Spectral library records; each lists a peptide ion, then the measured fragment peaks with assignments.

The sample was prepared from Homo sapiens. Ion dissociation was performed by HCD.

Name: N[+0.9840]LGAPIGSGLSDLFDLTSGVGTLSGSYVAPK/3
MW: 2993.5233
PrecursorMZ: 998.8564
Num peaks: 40
211.1443 16 int(PI)
226.1187 15 int(GAP)
226.1554 16 y2-H2O
229.1186 48 b2
244.1660 100 y2
263.1389 30 int(YV)
286.1405 99 b3
304.0971 60
315.2030 62 y3
341.1816 17
357.1771 59 b4
374.2411 15
389.1841 30
417.1795 68
502.2690 20
530.2670 20
546.2214 15
567.3138 15 b6
643.3102 39
671.3090 23
721.3896 60 y7
727.3606 19
748.3672 15
808.4211 70 y8
840.4515 16
892.4188 15
921.5045 26 y9
987.5153 18
1022.5488 27 y10
1061.5536 16
1079.5769 80 y11
1097.4989 43
1102.5497 39
1178.6289 17
1196.6012 27
1215.6318 20
1235.6604 21 y13
1322.7020 16 y14
1375.7146 22
1458.7258 25 b15
Probability correct: 90%